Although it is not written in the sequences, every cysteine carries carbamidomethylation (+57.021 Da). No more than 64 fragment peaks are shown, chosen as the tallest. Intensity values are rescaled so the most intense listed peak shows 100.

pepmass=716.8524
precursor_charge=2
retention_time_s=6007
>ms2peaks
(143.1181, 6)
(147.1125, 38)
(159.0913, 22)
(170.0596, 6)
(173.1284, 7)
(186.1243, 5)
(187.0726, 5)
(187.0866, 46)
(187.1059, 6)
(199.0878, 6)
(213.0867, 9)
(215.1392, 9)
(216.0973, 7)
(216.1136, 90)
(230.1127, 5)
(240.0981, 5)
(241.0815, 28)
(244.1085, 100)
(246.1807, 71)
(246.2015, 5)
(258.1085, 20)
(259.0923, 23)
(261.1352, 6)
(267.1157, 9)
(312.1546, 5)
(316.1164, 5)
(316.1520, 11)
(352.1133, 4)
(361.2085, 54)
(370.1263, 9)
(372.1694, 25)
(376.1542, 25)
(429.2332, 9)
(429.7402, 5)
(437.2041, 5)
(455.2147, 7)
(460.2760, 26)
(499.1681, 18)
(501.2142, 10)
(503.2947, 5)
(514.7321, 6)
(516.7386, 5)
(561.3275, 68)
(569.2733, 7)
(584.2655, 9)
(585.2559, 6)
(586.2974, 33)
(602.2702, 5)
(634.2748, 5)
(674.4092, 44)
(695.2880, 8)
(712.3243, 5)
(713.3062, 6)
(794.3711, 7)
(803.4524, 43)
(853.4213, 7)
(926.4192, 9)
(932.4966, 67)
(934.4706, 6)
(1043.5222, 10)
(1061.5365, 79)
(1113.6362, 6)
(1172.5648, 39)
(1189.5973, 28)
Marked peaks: 147.1125: y1 +K; 246.1807: y2 +V; 361.2085: y3 +D; 460.2760: y4 +V; 561.3275: y5 +T; 674.4092: y6 +L; 803.4524: y7 +E; 932.4966: y8 +E; 1061.5365: y9 +E; 1189.5973: y10 +Q; 244.1085: b2 +GW; 372.1694: b3 +Q; 501.2142: b4 +E; 1043.5222: y9-H2O; 1172.5648: y10-NH3; 586.2974: y10-H2O^2; 216.1136: a2; 215.1392: internal LT; 230.1127: internal QE-CO; 240.0981: internal QE-H2O; 241.0815: internal EE-H2O; 258.1085: internal QE; 259.0923: internal EE; 316.1520: internal TVD; 429.2332: internal LTVD; 159.0913: immonium W
Top hit: GWQEEELTVDVK (confident)
Calculated mass: 1431.6882 Da; Bonds covered: 10 of 11; Species: Bdellovibrio bacteriovorus; Measured neutral mass: 1431.690 Da

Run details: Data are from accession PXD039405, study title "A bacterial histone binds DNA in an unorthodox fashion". Conditions of this sample: organism: Bdellovibrio bacteriovorus; material: cells; extract: whole cell extract; method: Q Exactive, HCD, 120 min gradient. Proteins were subjected to digestion with trypsin. Fragmentation method: HCD.